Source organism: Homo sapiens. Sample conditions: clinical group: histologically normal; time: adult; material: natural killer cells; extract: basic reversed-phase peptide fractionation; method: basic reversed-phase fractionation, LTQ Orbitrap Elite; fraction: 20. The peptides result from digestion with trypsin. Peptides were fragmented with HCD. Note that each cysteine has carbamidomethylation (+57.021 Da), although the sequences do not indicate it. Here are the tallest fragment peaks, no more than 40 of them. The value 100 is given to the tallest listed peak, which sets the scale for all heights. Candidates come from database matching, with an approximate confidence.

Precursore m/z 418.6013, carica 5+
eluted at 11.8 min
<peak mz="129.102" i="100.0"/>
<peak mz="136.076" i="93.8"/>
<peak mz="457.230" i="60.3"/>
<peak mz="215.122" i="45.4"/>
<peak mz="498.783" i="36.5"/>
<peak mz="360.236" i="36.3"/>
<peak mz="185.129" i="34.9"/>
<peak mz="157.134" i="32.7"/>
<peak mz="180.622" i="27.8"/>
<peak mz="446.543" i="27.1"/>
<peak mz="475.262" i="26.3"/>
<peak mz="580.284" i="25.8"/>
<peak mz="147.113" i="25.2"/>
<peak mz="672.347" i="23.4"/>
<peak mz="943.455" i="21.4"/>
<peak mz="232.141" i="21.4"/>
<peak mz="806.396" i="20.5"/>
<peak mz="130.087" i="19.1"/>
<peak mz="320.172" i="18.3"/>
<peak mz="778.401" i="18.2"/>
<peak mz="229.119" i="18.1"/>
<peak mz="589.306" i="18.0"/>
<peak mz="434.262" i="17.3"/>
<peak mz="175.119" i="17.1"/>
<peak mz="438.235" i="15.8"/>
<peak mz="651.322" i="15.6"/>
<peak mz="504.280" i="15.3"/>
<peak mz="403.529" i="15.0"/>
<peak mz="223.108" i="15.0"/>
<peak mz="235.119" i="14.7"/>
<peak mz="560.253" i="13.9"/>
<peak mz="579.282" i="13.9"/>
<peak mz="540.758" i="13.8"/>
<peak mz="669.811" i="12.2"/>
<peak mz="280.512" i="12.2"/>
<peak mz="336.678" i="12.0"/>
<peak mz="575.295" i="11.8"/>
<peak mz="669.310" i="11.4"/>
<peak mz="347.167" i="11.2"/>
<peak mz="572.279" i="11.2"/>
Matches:
1. RYHVSYHHQEYNDGRK (secure)
Modifications: none
Molecular formula: C91H129N31O27
Precursor mass error: +1.3 ppm
Share of listed intensity explained: 59%
Bond coverage: 11 of 15
Protein match: Mitogen-activated protein kinase kinase kinase 2 (MAP3K2, Q9Y2U5)
Position in protein: 267-282
Organism: Homo sapiens
Precursor neutral mass: 2087.970 Da
Peak annotations: 129.10 (y1-H2O); 130.09 (y1-NH3); 136.08 (Y immonium); 147.11 (y1); 180.62 (y3++); 229.12 (b3++); 320.17 (b2); 360.24 (y3); 403.53 (b9+++); 446.54 (b10+++); 457.23 (b3); 475.26 (y4); 540.76 (b8++); 572.28 (y5-NH3); 589.31 (y5); 669.31 (b10++); 669.81 (b10++ 13C); 778.40 (a6); 806.40 (b6); 943.46 (b7)